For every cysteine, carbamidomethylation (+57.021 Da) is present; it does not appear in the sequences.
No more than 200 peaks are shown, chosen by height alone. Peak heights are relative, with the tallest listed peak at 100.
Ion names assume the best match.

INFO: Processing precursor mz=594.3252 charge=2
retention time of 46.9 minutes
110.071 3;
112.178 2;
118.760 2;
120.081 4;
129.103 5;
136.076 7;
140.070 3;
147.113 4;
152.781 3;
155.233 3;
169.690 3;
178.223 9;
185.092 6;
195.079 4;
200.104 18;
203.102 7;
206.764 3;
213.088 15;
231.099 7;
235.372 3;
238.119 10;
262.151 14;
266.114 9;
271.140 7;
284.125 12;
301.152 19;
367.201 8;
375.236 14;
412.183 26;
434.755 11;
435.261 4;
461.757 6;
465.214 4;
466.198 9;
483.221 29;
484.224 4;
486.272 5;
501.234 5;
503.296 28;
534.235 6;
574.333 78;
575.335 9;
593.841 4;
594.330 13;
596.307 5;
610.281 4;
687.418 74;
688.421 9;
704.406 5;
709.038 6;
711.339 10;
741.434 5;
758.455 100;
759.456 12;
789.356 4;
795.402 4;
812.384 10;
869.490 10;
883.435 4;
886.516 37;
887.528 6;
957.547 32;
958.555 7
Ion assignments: y2 +SR at 262.151 | y3 +L at 375.236 | y4 +Q at 503.296 | y5 +A at 574.333 | y6 +L at 687.418 | y7 +A at 758.455 | y8 +Q at 886.516 | y9 +A at 957.547 | b2 +ET at 231.099 | b5 +AQA at 501.234 | y4-NH3 at 486.272 | y7-NH3 at 741.434 | y8-NH3 at 869.490 | y8-H2O 2+ at 434.755 | b2-H2O at 213.088 | b3-H2O at 284.125 | b4-H2O at 412.183 | b5-H2O at 483.221 | b6-H2O at 596.307 | b8-H2O at 795.402 | a2 at 203.102 | int(AQ) at 200.104 | int(AQA) at 271.140 | int(TAQ) at 301.152 | b5-H2O iso1 at 484.224 | y5 iso1 at 575.335 | y6 iso1 at 688.421 | y7 iso1 at 759.456 | y9 iso1 at 958.555
First choice: ETAQALAQLSR, 0.99
Precursor error: +4.4 ppm
Matched intensity: 76%
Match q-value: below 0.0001
Source protein: Exostosin-2 (Ext2, P70428)
Measured neutral mass: 1186.636 Da
Order not shown by the fragments: E1-T2, S10-R11

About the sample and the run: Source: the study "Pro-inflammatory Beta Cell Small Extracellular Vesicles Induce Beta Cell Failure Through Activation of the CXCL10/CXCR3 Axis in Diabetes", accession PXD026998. The sample originates from Mus musculus. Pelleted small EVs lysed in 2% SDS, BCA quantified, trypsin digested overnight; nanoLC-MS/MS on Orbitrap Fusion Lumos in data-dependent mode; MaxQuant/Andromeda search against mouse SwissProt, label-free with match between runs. Sample details: strain: MIN6; material: small extracellular vesicles from beta cells; treatment: pro-inflammatory cytokines. Protein cleavage by trypsin. Instrument and fragmentation method: Orbitrap Fusion Lumos, HCD.